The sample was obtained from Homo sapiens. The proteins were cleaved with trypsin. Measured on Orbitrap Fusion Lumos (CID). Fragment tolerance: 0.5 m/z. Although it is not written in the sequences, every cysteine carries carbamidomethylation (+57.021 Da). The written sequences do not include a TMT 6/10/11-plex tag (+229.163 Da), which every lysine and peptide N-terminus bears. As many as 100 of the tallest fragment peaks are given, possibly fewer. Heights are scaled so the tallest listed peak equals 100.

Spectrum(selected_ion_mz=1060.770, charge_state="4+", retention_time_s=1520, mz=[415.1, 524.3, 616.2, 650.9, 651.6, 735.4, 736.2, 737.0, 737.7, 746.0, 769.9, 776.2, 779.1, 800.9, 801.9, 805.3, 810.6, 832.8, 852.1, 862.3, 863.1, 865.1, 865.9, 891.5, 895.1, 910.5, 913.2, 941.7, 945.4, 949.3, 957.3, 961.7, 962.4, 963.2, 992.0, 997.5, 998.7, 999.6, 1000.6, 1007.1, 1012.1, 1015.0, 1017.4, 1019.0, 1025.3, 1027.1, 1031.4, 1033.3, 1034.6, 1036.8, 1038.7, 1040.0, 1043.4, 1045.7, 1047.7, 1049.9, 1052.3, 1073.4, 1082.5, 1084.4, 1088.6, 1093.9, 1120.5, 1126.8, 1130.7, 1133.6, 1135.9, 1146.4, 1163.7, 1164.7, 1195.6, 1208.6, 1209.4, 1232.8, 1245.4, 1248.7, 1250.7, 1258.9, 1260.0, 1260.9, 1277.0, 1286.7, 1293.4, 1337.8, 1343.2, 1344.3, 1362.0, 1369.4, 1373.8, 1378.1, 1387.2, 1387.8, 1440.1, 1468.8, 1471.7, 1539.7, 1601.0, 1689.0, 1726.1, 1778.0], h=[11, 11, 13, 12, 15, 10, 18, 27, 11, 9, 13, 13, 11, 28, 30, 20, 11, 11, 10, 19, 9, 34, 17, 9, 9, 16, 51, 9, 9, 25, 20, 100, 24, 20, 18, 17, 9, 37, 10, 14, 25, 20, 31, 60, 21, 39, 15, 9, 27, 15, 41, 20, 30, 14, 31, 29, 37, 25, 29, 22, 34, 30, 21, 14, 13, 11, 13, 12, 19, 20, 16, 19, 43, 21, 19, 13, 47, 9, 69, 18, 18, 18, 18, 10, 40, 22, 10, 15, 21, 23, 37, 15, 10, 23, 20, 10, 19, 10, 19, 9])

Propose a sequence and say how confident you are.
TQSEESRPQSLQQPATSTTETPASPAHTTPQTQSTSGR (confidence 99%)

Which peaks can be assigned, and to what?
961.7	y9
913.2	y18^2 or b14^2
1343.2	b23^2
999.6	b16^2
865.1	b13^2
1047.7	b7
1093.9	b18^2 or b29^3
800.9	b12^2
737.0	b11^2
1468.8	y14
1601.0	b12
1163.7	y11 or y23-H2O^2
736.2	y7
650.9	y12^2
524.3	b7^2
1689.0	b30^2
891.5	b6

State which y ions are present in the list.
y7, y9, y12 and y14.